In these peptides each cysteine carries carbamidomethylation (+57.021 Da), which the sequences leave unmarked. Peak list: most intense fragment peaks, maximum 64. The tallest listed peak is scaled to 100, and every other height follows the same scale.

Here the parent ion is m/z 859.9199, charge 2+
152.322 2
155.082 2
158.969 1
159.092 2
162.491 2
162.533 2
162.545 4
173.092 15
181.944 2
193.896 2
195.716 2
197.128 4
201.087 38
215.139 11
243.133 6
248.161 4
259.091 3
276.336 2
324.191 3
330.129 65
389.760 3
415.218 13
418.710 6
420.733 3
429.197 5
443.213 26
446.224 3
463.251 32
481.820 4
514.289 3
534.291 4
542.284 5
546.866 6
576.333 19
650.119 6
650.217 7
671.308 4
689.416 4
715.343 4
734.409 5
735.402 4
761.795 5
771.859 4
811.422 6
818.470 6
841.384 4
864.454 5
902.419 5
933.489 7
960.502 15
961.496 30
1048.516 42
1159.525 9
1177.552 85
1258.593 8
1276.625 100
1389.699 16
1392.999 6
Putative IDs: {"AEEIVEDDEILSQTK": 0.99}
Modifications: none | Calculated mass: 1717.8258 Da | Mass error: -0.3 ppm | Share of listed intensity explained: 73% | Bond coverage: 11 of 14 | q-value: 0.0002 | Residues the ladder does not order: A1-E2, S12-Q13, T14-K15
What each peak is: 1276.625 y_11, 1177.552 y_10, 330.129 b_3, 1048.516 y_9, 201.087 b_2, 463.251 y_4, 443.213 b_4, 576.333 y_5, 1389.699 y_12, 173.092 a_2, 415.218 a_4, 215.139 int EI-CO, 933.489 y_8, 243.133 int EI, 818.470 y_7, 542.284 b_5, 689.416 y_6, 248.161 y_2, 259.091 int EE, 514.289 a_5, 446.224 y_4-NH3

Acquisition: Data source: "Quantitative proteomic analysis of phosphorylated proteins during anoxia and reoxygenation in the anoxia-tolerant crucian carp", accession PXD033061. The biological source of the sample is Carassius carassius. Sample conditions: material: brain; extract: phosphopeptides (TiO2 enrichment). Proteins were subjected to digestion with trypsin. What were the spectra measured on? Q Exactive.